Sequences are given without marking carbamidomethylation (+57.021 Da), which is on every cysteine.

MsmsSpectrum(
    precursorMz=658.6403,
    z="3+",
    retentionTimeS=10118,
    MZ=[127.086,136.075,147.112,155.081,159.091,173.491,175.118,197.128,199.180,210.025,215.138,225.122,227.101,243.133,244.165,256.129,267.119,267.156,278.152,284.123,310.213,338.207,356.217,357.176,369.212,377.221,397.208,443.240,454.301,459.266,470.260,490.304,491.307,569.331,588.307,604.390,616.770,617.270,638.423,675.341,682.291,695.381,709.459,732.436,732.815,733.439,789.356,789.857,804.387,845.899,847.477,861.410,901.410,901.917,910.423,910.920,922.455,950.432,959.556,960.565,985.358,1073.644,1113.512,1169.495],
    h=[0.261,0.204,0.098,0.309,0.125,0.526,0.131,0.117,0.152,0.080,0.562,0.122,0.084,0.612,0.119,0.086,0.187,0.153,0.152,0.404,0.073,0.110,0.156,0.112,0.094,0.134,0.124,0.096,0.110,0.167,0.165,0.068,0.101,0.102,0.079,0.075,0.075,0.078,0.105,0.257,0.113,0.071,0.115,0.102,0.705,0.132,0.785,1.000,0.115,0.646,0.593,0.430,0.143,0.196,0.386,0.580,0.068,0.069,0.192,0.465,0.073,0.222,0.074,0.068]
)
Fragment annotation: none made
Proposed sequence: unidentified
Neutral mass: 1972.899 Da

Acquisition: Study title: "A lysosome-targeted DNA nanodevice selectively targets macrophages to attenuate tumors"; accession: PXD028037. The sample comes from Mus musculus. Protease used: trypsin. The spectra come from Orbitrap Fusion Lumos, and fragmentation was by HCD.